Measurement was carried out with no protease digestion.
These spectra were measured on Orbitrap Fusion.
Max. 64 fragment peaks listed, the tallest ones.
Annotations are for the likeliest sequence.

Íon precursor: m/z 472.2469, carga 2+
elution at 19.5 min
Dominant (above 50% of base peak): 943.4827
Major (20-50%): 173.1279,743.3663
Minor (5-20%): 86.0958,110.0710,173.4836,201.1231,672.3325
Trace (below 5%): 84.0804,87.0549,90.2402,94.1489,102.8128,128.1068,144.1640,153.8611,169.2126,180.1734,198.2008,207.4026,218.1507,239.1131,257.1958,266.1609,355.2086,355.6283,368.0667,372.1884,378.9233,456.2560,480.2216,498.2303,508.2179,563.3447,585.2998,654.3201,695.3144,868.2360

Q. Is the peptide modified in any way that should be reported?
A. Nope.

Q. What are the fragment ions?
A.
mz,ion
84.08,K-NH3 immonium
86.10,L/I immonium
110.07,H immonium
173.13,a2
201.12,b2
218.15,y2
355.21,y3
372.19,y7^2+
456.26,y4
585.30,y5
654.32,y6-H2O
672.33,y6
743.37,y7
943.48,precursor

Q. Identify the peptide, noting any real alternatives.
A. SIASETHKA, 99%

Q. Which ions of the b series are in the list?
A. b2.

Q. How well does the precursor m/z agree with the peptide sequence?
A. theoretical_mz=472.2458; error=+2.3 ppm.